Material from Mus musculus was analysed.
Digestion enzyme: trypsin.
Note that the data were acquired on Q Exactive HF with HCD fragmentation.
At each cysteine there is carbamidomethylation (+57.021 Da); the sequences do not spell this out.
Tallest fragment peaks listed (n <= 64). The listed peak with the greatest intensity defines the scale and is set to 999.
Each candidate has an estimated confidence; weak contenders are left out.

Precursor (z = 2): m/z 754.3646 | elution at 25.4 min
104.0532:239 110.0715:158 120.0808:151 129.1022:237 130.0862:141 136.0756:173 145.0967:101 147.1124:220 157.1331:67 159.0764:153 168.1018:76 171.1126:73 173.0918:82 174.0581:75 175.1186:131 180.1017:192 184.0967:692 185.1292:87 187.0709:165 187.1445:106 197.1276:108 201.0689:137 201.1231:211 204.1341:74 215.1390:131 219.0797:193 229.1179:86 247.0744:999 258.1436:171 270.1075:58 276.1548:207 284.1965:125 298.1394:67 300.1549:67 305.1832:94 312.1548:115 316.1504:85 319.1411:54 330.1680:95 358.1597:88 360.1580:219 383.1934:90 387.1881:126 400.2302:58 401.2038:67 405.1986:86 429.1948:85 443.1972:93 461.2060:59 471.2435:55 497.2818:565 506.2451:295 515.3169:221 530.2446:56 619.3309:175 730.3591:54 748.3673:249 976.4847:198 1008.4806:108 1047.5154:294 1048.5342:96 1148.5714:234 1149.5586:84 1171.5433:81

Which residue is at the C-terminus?
Lysine, i.e. K.

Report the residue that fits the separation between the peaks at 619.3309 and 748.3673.
The gap comes to 129.0364. The residue that fits is glutamate (E), residue mass 129.0426.

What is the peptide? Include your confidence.
MDLTAK(+100.02)ELTEEK - secure, 99%

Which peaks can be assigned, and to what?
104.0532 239 immonium M
110.0715 158 unknown
120.0808 151 unknown
129.1022 237 y1-H2O
130.0862 141 y1-NH3
136.0756 173 unknown
145.0967 101 int TA-CO
147.1124 220 y1
157.1331 67 unknown
159.0764 153 unknown
168.1018 76 unknown
171.1126 73 unknown
173.0918 82 int TA
174.0581 75 unknown
175.1186 131 unknown
180.1017 192 unknown
184.0967 692 unknown
185.1292 87 unknown
187.0709 165 unknown
187.1445 106 int LT-CO
197.1276 108 int LT-H2O
201.0689 137 unknown
201.1231 211 int DL-CO
204.1341 74 unknown
215.1390 131 int LT
219.0797 193 a2
229.1179 86 int DL
247.0744 999 b2
258.1436 171 y2-H2O
270.1075 58 unknown
276.1548 207 y2
284.1965 125 unknown
298.1394 67 unknown
300.1549 67 int AK(+100.02)
305.1832 94 unknown
312.1548 115 int DLT-H2O
316.1504 85 unknown
319.1411 54 unknown
330.1680 95 int DLT
358.1597 88 int K(+100.02)E
360.1580 219 b3
383.1934 90 int TAK(+100.02)-H2O
387.1881 126 y3-H2O
400.2302 58 unknown
401.2038 67 int TAK(+100.02)
405.1986 86 y3
429.1948 85 int AK(+100.02)E
443.1972 93 b4-H2O
461.2060 59 b4
471.2435 55 int K(+100.02)EL
497.2818 565 unknown
506.2451 295 y4
515.3169 221 unknown
530.2446 56 int TAK(+100.02)E
619.3309 175 y5
730.3591 54 y6-H2O
748.3673 249 y6
976.4847 198 y7
1008.4806 108 unknown
1047.5154 294 y8
1048.5342 96 unknown
1148.5714 234 y9
1149.5586 84 unknown
1171.5433 81 unknown

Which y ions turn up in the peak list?
y1, y2, y3, y4, y5, y6, y7, y8 and y9.